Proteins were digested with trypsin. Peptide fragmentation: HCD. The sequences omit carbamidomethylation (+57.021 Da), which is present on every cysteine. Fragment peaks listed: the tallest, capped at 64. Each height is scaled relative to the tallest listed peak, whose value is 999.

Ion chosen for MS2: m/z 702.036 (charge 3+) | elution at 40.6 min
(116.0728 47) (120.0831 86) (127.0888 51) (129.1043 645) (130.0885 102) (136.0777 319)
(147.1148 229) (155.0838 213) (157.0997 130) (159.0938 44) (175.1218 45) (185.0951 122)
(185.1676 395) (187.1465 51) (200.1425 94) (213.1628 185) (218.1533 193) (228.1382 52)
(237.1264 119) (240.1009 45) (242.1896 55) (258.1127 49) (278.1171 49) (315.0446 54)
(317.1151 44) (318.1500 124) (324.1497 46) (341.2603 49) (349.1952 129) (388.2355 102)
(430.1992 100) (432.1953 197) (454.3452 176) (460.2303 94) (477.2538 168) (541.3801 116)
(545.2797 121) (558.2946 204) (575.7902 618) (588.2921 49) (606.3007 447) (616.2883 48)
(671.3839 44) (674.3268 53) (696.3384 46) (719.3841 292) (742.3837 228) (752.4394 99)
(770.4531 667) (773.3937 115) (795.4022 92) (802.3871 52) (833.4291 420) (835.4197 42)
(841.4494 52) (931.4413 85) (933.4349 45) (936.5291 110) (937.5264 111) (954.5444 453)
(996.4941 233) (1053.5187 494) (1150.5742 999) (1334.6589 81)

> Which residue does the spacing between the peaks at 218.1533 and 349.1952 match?
Taking the difference yields 131.0419, in agreement with methionine (M), residue mass 131.0405.

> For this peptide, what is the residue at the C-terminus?
That is lysine (K).

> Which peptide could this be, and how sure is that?
VLKISNDPSPGYNIEQMAK, probability 99%

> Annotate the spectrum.
147.1148 y1
218.1533 y2
349.1952 y3
477.2538 y4
606.3007 y5
719.3841 y6
833.4291 y7
996.4941 y8
1053.5187 y9
1150.5742 y10
575.7902 y10²⁺
1334.6589 y12
213.1628 b2
341.2603 b3
454.3452 b4
541.3801 b5
770.4531 b7
954.5444 b9
129.1043 y1-H2O
130.0885 y1-NH3
200.1425 y2-H2O
460.2303 y4-NH3
588.2921 y5-H2O
752.4394 b7-H2O
936.5291 b9-H2O
185.1676 a2
127.0888 int. PG-CO
155.0838 int. PG
157.0997 int. PS-CO
185.0951 int. PS
228.1382 int. NI
240.1009 int. EQ-H2O
242.1896 int. LK
258.1127 int. EQ
278.1171 int. YN
317.1151 int. SND
318.1500 int. PGY
430.1992 int. ISND
432.1953 int. PGYN
545.2797 int. PGYNI
674.3268 int. PGYNIE
136.0777 imm(Y)
937.5264 b9-H2O isotope